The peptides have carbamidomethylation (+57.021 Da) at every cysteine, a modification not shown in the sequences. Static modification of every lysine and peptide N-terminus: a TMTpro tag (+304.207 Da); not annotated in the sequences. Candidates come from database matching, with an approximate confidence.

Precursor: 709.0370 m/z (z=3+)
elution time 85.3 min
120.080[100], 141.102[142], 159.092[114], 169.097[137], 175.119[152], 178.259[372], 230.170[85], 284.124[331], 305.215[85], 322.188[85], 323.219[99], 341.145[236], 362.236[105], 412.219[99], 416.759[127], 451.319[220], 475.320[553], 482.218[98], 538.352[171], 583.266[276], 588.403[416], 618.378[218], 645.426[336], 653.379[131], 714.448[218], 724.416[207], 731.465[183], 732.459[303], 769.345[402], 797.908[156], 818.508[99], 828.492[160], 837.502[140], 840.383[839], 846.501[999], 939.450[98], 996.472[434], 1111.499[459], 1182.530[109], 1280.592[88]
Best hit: GLLGSNPADGVAWTCFR (0.99)
Mods: only the fixed ones; Elemental formula: C88[13C]7H146N24[15N]2O27S; Theoretical neutral mass: 2124.0747 Da; Organism: Mus musculus; Residues whose order the peaks leave open: none
Annotation: 120.080 = imm(F), 141.102 = internal PA-28, 159.092 = imm(W), 169.097 = internal PA, 175.119 = y1, 284.124 = internal PAD, 305.215 = tag ion, 322.188 = y2, 341.145 = internal PADG, 362.236 = b1, 475.320 = b2, 482.218 = y3, 583.266 = y4, 588.403 = b3, 645.426 = b4, 714.448 = b5-18, 732.459 = b5, 769.345 = y5, 818.508 = a6, 828.492 = b6-18, 840.383 = y6, 846.501 = b6, 939.450 = y7, 996.472 = y8, 1111.499 = y9, 1182.530 = y10

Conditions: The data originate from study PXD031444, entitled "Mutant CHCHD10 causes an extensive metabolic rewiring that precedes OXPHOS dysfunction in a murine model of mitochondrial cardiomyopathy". Sample from Mus musculus. Recorded for this sample: material: heart. The proteins underwent trypsin digestion. The mass spectrometer used was Orbitrap Fusion Lumos, with HCD as the fragmentation method.